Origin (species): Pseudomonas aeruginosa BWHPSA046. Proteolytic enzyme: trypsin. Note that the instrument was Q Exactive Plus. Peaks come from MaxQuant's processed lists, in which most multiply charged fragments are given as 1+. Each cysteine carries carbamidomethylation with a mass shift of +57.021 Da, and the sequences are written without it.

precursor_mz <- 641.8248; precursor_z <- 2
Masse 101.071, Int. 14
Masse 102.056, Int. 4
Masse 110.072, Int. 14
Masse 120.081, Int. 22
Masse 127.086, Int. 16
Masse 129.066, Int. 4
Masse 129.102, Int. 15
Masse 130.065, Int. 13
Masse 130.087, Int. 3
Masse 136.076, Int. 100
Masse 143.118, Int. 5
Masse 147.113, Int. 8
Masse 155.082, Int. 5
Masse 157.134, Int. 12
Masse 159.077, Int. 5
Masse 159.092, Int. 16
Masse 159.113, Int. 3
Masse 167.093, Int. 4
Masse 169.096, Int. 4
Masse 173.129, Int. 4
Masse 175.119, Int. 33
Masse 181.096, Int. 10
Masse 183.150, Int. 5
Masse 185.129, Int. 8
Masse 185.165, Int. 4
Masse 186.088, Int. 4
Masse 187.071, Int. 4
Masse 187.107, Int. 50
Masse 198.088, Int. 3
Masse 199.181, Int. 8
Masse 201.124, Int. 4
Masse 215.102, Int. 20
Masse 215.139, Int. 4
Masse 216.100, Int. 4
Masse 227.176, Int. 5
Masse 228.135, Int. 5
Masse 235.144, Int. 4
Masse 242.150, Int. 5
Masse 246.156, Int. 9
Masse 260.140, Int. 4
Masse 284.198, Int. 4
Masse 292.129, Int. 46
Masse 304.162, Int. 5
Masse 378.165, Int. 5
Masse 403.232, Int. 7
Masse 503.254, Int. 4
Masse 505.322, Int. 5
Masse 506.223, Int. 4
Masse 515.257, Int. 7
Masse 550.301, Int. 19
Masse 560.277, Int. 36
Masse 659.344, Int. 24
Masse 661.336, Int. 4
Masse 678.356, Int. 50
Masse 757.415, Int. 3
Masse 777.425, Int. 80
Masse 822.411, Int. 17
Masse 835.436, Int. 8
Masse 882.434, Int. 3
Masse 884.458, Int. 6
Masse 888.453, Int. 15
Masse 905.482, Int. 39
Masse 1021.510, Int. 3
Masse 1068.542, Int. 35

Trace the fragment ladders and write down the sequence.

Precursor neutral mass is 1281.635 Da (m/z 641.8248, charge state 2+).

y series read C-terminus first; origin at water plus a proton (19.018):
y1 175.119: +156.101 = R
y2 304.162: +129.043 = E
y3 403.232: +99.070 = V
y4 550.301: +147.069 = F
y5 678.356: +128.055 = Q
y6 777.425: +99.069 = V
y7 905.482: +128.057 = Q
y8 1068.542: +163.060 = Y
From the last y ion to the whole peptide (MH+): 214.10 = a gap that could be D + V

With a proton (1.007) as the starting point, the b ladder from the N-terminus reads:
b2 215.102: +214.095 = a gap that could be D + V
b3 378.165: +163.063 = Y
b4 506.223: +128.058 = Q

Together the steps give [214.095]YQVQFVER, with each open stretch written as its mass.

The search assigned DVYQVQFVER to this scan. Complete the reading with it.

Gap 214.095 -> DV (214.095)
Calculated mass 1281.635 Da; observed 1281.635 Da.

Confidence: 99%
Annotation: 136.08: imm. Y, 777.43: y6+, 678.36: y5+, 187.11: a2+, 292.13: internal-YQ, 905.48: y7+, 1068.54: y8+, 175.12: y1+, 120.08: imm. F, 215.10: b2+, 550.30: y4+, 888.45: y7-NH3+, 101.07: imm. Q, 403.23: y3+, 378.17: b3+, 304.16: y2+, 228.14: internal-QV, 661.34: y5-NH3+, 506.22: b4+, 102.06: imm. E